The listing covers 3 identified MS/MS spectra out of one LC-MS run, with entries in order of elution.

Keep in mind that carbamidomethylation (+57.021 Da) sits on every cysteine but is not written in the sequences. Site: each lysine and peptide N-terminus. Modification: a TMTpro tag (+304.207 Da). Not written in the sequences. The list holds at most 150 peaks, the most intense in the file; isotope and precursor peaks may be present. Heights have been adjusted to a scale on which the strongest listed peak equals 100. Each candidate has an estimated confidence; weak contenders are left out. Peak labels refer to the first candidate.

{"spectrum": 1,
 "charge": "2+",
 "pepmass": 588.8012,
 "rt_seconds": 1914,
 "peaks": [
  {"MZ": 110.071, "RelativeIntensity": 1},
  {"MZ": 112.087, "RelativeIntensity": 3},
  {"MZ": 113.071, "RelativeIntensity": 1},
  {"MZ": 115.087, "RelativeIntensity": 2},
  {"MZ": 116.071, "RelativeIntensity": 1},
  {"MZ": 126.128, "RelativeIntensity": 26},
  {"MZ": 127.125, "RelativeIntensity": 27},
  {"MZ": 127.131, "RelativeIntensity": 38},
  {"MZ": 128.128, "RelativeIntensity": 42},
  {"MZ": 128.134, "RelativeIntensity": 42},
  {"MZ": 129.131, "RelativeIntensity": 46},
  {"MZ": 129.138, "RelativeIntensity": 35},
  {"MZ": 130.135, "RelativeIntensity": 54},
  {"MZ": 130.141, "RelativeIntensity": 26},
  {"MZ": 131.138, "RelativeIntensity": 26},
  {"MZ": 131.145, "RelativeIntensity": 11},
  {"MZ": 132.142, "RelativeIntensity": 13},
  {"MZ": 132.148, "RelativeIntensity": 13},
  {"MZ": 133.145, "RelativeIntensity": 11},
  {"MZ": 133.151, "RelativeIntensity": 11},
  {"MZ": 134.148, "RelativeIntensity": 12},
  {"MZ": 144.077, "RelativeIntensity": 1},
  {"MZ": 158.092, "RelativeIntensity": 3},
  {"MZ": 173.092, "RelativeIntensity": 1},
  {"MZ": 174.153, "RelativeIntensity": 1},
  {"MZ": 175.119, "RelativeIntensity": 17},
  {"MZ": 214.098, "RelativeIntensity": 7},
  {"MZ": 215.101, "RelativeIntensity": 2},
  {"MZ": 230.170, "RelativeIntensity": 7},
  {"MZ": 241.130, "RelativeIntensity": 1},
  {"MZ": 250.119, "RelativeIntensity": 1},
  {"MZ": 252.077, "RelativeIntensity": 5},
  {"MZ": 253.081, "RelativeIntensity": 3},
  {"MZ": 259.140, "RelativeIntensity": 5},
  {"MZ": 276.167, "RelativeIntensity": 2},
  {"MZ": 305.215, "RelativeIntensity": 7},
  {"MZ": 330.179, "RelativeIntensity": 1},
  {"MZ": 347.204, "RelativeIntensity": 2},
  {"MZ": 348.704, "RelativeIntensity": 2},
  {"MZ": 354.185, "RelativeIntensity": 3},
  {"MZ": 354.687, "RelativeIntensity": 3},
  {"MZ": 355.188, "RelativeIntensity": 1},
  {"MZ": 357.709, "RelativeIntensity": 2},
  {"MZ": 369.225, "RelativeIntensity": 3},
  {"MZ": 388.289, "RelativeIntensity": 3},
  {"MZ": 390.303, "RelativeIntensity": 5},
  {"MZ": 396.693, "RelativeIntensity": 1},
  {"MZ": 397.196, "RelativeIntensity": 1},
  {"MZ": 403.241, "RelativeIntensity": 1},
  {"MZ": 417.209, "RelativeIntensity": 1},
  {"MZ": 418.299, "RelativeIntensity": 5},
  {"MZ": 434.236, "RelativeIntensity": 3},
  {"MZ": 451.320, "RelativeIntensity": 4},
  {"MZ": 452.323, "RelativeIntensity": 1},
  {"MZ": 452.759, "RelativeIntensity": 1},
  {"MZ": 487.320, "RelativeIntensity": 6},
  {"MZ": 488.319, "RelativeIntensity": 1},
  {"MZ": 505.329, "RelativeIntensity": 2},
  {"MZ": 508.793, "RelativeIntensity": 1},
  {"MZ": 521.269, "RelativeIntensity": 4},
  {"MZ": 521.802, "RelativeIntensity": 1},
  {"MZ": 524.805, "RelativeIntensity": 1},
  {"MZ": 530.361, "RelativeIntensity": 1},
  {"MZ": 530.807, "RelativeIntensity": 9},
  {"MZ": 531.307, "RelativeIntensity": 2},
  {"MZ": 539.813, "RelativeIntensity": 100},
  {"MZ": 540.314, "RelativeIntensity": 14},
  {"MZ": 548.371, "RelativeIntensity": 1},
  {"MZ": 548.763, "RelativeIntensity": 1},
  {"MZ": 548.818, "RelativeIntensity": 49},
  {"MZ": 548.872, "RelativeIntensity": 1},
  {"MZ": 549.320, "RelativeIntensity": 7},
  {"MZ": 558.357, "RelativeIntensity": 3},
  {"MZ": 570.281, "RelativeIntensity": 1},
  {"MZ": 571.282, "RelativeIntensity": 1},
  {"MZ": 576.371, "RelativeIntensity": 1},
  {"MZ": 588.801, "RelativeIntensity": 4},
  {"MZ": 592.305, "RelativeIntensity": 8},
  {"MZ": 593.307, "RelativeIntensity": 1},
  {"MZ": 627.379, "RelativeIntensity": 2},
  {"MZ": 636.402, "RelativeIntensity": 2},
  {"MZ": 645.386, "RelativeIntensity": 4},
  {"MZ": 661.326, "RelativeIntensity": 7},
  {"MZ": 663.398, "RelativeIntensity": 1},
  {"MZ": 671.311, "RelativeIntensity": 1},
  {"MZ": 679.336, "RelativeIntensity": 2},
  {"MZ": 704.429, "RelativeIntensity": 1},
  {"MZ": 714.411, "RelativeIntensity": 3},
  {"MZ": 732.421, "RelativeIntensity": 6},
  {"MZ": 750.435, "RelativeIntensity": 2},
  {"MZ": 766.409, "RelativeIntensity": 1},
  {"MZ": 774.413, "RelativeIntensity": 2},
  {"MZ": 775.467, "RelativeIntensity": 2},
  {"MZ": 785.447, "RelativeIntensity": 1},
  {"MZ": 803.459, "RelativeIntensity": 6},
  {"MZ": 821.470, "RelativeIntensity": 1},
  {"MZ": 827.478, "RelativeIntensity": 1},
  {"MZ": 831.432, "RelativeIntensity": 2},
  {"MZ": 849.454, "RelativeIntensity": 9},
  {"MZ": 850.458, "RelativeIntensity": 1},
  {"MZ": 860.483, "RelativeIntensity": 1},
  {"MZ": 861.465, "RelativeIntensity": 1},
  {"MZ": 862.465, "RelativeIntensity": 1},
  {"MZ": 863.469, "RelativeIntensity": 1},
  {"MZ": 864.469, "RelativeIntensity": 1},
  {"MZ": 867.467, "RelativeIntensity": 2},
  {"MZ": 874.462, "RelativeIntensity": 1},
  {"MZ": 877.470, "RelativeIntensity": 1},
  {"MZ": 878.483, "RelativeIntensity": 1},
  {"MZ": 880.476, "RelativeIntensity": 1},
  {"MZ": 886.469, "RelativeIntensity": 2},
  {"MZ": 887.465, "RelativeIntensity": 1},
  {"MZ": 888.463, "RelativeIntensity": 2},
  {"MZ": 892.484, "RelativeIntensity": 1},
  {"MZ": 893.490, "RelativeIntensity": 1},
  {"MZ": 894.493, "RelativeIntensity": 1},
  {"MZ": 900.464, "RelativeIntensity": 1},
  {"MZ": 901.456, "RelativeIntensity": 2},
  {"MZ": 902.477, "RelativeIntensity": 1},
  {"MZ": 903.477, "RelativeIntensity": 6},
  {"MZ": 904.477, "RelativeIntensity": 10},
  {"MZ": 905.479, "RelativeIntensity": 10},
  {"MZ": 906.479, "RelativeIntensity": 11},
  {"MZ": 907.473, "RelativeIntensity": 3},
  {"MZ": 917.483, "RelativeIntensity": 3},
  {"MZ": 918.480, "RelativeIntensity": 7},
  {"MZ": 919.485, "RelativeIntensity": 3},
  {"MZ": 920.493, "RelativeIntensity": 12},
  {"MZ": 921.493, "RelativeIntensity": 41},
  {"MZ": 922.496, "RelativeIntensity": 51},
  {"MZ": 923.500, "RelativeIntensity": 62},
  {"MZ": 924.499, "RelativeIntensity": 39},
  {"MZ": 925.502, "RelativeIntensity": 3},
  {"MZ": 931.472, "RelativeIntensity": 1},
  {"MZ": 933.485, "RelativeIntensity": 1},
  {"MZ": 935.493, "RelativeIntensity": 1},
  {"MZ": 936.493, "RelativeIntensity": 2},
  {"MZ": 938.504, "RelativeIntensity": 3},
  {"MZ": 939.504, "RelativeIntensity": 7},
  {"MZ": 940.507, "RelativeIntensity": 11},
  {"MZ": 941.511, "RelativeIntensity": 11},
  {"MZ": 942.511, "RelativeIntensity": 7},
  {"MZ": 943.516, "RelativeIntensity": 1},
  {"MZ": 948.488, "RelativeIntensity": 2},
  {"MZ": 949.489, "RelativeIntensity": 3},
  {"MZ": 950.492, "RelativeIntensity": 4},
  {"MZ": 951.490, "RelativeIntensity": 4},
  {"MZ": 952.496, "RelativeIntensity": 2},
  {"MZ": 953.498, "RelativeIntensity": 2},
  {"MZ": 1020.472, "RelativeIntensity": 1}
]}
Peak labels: y1 = 175.119, y2 = 276.167, y3 = 347.204, y4 = 434.236, y5 = 521.269, y6 = 592.305, b1 = 418.299, y1-NH3 = 158.092, y2-NH3 = 259.140, y3-NH3 = 330.179, y4-NH3 = 417.209, y7-H3PO4 = 661.326, b2-H3PO4 = 487.320, b3-H3PO4 = 558.357, b4-H3PO4 = 645.386, b5-H3PO4 = 732.421, b6-H3PO4 = 803.459, a1 = 390.303, prec-H3PO4²⁺ = 539.813, prec²⁺ = 588.801, imm. R-NH3 = 112.087, intact tag = 305.215, tag reporter = 126.128, tag reporter = 127.125, tag reporter = 127.131, tag reporter = 128.128, tag reporter = 128.134, tag reporter = 129.131, tag reporter = 129.138, tag reporter = 130.135, tag reporter = 130.141, tag reporter = 131.138, tag reporter = 131.145, tag reporter = 132.142, tag reporter = 132.148, tag reporter = 133.145, tag reporter = 133.151, tag reporter = 134.148, b2-H3PO4 isotope = 488.319, prec-H3PO4²⁺ isotope = 540.314, y6 isotope = 593.307
Rank 1: IS[+79.9663]ASSATR, 0.98
Modified residues: phosphorylation on S2
Bond coverage: 7 of 7
Residues the ladder does not order: none

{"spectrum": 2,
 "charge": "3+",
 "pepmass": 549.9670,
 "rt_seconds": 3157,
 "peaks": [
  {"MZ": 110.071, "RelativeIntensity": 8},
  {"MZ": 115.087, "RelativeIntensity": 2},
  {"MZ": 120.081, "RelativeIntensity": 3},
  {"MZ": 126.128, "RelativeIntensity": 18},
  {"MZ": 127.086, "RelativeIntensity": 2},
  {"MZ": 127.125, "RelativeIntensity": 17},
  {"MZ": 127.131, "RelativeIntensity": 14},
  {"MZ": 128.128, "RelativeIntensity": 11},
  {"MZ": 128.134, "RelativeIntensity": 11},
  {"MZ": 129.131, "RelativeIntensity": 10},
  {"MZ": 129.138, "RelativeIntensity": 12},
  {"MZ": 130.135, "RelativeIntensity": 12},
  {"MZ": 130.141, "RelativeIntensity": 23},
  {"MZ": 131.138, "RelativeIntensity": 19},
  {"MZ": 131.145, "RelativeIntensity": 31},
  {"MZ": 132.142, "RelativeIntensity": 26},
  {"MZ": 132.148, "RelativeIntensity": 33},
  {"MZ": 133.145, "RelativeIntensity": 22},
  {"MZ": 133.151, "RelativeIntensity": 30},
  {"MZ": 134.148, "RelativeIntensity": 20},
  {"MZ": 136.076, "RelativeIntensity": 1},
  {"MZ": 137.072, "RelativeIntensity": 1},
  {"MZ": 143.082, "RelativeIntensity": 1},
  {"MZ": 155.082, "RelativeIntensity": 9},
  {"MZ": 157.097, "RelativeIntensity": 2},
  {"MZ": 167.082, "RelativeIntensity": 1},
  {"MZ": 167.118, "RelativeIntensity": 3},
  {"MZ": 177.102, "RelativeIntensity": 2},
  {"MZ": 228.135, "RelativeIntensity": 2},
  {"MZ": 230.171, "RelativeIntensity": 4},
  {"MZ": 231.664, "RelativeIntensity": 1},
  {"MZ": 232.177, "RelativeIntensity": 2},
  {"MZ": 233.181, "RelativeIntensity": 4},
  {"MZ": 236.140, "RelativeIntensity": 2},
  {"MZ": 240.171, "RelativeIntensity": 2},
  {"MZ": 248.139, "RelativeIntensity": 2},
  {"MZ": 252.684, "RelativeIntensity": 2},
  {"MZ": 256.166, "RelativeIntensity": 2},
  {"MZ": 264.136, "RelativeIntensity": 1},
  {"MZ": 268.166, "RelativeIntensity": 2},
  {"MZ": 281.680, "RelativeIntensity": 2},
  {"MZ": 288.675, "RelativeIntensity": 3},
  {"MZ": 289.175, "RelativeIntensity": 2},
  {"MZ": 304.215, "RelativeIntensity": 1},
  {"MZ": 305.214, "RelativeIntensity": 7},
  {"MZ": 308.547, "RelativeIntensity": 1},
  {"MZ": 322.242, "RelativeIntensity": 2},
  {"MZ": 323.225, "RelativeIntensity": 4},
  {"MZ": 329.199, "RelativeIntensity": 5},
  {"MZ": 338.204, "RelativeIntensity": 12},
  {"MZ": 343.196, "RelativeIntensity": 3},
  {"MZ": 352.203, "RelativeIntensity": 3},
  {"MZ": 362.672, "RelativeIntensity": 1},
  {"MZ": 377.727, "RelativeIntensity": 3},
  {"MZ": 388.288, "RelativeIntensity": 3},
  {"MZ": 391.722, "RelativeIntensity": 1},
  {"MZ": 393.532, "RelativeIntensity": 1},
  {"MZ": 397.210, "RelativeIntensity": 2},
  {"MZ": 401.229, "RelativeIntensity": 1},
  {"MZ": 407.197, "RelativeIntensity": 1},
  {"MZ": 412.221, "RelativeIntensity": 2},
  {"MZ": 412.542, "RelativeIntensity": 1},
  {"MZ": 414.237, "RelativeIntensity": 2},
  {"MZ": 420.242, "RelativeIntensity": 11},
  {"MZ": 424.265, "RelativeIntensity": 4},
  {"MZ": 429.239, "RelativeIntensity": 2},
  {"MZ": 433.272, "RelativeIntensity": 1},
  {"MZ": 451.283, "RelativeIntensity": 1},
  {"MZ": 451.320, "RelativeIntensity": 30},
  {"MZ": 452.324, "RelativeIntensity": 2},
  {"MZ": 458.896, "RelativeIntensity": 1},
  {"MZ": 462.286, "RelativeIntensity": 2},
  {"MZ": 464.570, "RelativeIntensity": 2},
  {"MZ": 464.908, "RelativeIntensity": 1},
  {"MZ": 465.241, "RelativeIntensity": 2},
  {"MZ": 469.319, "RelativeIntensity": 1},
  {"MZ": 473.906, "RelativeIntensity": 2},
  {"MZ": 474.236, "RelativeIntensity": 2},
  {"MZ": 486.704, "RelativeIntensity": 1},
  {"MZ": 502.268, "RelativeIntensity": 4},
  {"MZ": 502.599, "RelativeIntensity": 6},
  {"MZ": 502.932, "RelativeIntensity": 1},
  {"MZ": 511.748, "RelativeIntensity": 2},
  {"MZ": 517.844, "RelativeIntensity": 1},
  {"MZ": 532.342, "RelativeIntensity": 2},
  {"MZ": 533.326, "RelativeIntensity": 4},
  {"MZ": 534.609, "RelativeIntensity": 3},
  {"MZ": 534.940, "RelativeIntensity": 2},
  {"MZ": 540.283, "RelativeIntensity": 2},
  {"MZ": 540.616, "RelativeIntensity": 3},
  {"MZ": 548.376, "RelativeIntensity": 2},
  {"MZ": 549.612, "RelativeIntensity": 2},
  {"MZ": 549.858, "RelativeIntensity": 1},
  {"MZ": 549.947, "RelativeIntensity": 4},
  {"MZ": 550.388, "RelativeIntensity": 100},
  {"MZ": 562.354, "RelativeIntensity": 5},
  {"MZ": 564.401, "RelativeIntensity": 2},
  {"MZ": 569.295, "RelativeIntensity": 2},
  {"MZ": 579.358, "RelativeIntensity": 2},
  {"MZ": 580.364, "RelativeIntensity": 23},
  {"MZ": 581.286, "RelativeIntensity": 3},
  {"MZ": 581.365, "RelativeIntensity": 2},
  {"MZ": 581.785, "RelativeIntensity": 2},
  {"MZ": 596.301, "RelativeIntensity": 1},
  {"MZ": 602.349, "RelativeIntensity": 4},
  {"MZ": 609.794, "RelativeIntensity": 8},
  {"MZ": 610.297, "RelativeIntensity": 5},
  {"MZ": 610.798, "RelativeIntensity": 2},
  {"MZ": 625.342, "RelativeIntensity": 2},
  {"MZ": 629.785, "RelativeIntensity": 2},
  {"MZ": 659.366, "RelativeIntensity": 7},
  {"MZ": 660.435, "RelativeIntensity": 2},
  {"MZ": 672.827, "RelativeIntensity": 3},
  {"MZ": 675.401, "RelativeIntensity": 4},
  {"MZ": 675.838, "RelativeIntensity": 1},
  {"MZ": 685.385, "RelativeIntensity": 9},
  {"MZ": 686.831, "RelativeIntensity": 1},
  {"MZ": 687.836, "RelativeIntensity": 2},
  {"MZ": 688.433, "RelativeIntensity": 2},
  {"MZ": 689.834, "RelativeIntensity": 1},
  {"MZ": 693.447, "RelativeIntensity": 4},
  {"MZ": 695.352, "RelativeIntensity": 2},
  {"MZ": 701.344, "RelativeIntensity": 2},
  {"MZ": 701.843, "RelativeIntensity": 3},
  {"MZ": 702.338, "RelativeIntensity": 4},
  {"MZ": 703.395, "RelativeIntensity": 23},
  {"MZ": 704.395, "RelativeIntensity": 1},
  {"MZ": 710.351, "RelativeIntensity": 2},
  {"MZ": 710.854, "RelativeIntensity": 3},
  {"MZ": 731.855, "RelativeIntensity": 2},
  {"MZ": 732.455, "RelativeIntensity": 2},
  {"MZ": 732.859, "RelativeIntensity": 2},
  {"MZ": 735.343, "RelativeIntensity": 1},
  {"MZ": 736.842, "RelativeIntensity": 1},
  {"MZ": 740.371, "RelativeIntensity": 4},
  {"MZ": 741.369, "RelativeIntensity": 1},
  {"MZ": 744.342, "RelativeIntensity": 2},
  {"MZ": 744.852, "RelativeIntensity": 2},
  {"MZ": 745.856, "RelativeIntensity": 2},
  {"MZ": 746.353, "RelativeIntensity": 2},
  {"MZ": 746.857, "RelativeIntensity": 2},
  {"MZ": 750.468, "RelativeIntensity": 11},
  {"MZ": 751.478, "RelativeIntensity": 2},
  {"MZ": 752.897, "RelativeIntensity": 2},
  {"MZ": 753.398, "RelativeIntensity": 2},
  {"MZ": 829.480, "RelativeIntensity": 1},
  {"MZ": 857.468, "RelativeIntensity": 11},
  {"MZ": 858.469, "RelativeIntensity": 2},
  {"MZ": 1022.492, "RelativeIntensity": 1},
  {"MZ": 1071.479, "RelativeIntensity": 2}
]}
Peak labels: y1 = 451.320, y2 = 580.364, y3 = 693.447, y4 = 750.468, y5²⁺ = 424.265, b1 = 420.242, b2 = 533.326, y2-H2O = 562.354, y2-H2O²⁺ = 281.680, y4-H2O = 732.455, b3-H3PO4 = 602.349, b4-H3PO4 = 703.395, b6-H3PO4 = 857.468, PGL internal = 268.166, PGLE internal = 397.210, intact tag = 305.214, tag reporter = 126.128, tag reporter = 127.125, tag reporter = 127.131, tag reporter = 128.128, tag reporter = 128.134, tag reporter = 129.131, tag reporter = 129.138, tag reporter = 130.135, tag reporter = 130.141, tag reporter = 131.138, tag reporter = 131.145, tag reporter = 132.142, tag reporter = 132.148, tag reporter = 133.145, tag reporter = 133.151, tag reporter = 134.148, y1 isotope = 452.324, y2 isotope = 581.365, b4-H3PO4 isotope = 704.395, y4 isotope = 751.478, b6-H3PO4 isotope = 858.469
Rank 1: DLS[+79.9663]TPGLEK, 0.85; alternatively DLST[+79.9663]PGLEK, 0.15
Modified residues: phosphorylation on S3
Bond coverage: 7 of 8
Residues the ladder does not order: S3-T4

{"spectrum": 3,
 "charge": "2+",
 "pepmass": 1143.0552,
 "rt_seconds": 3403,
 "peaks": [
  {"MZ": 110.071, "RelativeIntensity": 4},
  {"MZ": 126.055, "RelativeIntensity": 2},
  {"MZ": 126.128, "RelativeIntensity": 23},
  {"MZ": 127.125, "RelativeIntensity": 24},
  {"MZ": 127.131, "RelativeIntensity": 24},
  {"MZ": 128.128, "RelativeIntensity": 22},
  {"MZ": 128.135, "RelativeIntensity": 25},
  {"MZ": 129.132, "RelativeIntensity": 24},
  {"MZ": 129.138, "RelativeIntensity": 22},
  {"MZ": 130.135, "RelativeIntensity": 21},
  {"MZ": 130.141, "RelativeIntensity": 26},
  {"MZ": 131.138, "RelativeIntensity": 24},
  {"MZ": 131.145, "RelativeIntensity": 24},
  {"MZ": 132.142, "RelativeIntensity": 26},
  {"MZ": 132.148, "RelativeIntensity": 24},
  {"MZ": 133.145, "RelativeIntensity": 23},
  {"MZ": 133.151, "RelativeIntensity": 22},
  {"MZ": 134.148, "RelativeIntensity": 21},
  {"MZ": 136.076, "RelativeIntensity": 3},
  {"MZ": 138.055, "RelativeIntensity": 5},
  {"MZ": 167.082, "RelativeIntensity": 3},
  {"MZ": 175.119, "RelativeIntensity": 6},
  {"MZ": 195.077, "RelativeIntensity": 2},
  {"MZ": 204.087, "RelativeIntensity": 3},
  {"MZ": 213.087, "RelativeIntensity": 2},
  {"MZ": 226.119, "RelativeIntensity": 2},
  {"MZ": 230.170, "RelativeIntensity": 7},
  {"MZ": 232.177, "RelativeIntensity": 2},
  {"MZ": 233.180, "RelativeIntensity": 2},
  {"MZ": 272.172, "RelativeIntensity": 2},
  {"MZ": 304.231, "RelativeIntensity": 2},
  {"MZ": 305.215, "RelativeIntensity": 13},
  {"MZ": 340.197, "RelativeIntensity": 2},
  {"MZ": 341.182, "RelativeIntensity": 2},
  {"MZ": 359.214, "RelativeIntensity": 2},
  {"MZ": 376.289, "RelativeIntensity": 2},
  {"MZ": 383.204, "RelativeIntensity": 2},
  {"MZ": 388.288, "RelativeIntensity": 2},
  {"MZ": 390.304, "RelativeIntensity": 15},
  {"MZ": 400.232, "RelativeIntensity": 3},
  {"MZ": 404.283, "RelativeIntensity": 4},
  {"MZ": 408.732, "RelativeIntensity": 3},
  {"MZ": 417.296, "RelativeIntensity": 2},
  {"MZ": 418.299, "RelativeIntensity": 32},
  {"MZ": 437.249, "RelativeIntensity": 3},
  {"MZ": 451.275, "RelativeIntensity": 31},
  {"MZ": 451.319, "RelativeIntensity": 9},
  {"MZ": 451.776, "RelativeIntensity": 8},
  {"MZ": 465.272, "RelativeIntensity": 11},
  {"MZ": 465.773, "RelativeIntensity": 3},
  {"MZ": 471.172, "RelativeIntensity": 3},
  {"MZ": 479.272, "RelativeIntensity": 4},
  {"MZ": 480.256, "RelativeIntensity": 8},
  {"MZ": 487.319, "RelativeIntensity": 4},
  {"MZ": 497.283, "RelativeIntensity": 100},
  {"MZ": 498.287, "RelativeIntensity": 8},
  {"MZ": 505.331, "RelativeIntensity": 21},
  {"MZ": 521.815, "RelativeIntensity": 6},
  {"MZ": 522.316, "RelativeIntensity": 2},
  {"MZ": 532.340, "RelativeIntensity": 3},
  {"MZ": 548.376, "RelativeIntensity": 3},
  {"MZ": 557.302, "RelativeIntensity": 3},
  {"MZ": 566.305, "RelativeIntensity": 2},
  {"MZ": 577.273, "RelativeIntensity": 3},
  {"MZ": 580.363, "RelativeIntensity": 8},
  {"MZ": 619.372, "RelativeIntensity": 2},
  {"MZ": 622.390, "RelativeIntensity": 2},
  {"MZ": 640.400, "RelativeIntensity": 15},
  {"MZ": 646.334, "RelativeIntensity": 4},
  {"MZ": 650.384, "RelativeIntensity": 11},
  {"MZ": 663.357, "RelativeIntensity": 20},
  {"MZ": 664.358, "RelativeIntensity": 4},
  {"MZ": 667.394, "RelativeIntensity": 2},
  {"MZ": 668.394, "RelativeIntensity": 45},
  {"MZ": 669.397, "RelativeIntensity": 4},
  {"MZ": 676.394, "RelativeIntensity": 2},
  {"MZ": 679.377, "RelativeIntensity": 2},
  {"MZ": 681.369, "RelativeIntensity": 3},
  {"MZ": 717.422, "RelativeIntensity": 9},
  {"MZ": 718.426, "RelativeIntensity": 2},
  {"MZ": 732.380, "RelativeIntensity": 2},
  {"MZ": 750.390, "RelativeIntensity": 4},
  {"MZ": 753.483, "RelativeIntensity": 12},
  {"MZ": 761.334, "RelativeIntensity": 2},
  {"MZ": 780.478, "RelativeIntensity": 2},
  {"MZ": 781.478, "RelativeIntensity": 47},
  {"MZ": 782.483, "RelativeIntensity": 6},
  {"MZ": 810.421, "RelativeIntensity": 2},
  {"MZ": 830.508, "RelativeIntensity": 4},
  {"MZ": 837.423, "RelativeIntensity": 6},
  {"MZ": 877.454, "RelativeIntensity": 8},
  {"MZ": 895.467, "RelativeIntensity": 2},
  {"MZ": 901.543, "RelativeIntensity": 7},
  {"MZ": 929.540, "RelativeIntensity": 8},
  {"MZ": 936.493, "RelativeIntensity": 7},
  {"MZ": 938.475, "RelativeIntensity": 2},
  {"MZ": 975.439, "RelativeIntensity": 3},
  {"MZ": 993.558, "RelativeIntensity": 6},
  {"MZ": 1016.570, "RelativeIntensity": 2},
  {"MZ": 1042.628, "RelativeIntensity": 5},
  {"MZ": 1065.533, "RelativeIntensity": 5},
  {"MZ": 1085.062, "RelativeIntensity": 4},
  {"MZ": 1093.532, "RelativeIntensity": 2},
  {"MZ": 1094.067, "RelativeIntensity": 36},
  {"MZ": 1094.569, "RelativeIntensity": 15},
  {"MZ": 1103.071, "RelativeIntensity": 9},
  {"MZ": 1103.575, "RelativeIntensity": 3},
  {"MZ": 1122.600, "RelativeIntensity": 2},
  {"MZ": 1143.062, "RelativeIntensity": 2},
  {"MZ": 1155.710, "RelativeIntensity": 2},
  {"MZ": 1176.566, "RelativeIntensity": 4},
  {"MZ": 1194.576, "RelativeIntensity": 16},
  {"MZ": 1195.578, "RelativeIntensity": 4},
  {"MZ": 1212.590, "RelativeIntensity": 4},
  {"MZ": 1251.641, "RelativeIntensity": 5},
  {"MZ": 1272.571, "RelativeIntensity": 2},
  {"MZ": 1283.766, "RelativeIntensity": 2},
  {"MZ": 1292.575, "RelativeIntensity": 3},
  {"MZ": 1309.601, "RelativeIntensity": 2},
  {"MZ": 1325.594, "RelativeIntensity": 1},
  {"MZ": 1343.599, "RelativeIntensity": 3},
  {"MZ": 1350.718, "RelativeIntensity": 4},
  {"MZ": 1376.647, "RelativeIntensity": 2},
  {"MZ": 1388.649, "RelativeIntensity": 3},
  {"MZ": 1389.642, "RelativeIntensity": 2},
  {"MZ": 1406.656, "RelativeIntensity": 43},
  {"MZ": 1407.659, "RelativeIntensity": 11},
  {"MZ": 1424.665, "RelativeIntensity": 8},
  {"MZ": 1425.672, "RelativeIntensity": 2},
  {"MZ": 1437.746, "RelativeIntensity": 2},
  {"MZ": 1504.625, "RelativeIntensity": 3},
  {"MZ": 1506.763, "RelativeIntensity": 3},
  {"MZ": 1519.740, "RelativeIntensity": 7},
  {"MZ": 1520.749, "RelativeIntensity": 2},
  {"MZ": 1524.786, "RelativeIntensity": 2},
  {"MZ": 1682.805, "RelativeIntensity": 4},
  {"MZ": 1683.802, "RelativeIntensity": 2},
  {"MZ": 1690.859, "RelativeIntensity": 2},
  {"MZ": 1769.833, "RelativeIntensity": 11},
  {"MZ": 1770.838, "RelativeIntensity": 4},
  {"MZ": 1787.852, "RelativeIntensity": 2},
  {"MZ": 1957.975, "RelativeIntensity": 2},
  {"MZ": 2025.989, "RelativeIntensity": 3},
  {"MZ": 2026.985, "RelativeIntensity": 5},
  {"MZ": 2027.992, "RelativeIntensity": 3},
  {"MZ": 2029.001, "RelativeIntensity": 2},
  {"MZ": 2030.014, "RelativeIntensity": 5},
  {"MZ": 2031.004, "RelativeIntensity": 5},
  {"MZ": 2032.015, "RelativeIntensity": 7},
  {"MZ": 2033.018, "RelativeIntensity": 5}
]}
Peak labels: y1 = 175.119, y3 = 400.232, y4 = 497.283, y6 = 761.334, y13 = 1504.625, b1 = 418.299, b2 = 505.331, b3 = 668.394, b4 = 781.478, b6 = 993.558, b7 = 1122.600, b8 = 1251.641, b9 = 1350.718, b10 = 1437.746, b11 = 1524.786, y3-NH3 = 383.204, y4-H2O = 479.272, y4-NH3 = 480.256, y5-H3PO4 = 566.305, y6-H3PO4 = 663.357, y7-H3PO4 = 750.390, y8-H3PO4 = 837.423, y9-H3PO4 = 936.493, y10-H3PO4 = 1065.533, y11-H3PO4 = 1194.576, y12-H3PO4 = 1309.601, y13-H3PO4 = 1406.656, y14-H3PO4 = 1519.740, y15-H3PO4 = 1682.805, y16-H3PO4 = 1769.833, b2-H2O = 487.319, b3-H2O = 650.384, b11-H2O = 1506.763, b13-H3PO4 = 1690.859, a1 = 390.304, a3 = 640.400, a4 = 753.483, prec-H3PO4²⁺ = 1094.067, prec²⁺ = 1143.062, PD internal = 213.087, PQ internal = 226.119, PDEE internal = 471.172, imm. Y = 136.076, intact tag = 305.215, tag reporter = 126.128, tag reporter = 127.125, tag reporter = 127.131, tag reporter = 128.128, tag reporter = 128.135, tag reporter = 129.132, tag reporter = 129.138, tag reporter = 130.135, tag reporter = 130.141, tag reporter = 131.138, tag reporter = 131.145, tag reporter = 132.142, tag reporter = 132.148, tag reporter = 133.145, tag reporter = 133.151, tag reporter = 134.148, y4 isotope = 498.287, y6-H3PO4 isotope = 664.358, b3 isotope = 669.397, b4 isotope = 782.483, prec-H3PO4²⁺ isotope = 1094.569, y11-H3PO4 isotope = 1195.578, y13-H3PO4 isotope = 1407.659, y14-H3PO4 isotope = 1520.749, y15-H3PO4 isotope = 1683.802, y16-H3PO4 isotope = 1770.838
Rank 1: ISYIPDEEVSSPS[+79.9663]PPQR, 0.90; alternatively ISYIPDEEVSS[+79.9663]PSPPQR, 0.05
Modified residues: phosphorylation on S13
Bond coverage: 13 of 16
Residues the ladder does not order: P5-D6, P12-S13, P15-Q16

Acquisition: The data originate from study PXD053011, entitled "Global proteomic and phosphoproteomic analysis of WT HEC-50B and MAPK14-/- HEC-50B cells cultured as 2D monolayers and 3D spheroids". The sample originates from Homo sapiens. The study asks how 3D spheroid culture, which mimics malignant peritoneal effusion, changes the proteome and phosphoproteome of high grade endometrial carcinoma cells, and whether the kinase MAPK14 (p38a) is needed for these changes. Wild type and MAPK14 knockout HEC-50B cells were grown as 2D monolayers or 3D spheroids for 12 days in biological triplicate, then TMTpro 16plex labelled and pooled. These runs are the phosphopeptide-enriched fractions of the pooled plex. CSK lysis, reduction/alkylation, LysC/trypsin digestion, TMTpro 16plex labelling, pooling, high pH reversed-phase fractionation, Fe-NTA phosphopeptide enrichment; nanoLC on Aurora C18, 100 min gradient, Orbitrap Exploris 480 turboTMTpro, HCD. Recorded for this sample: strain: HEC-50B; material: cells; time: 12 days culture; extract: phosphopeptides (Fe-NTA enrichment); mixed conditions: wild type and MAPK14 knockout, 2D monolayer and 3D spheroid; fraction: 3. Proteolytic enzyme: trypsin. Instrument and fragmentation method: Orbitrap Exploris 480, HCD.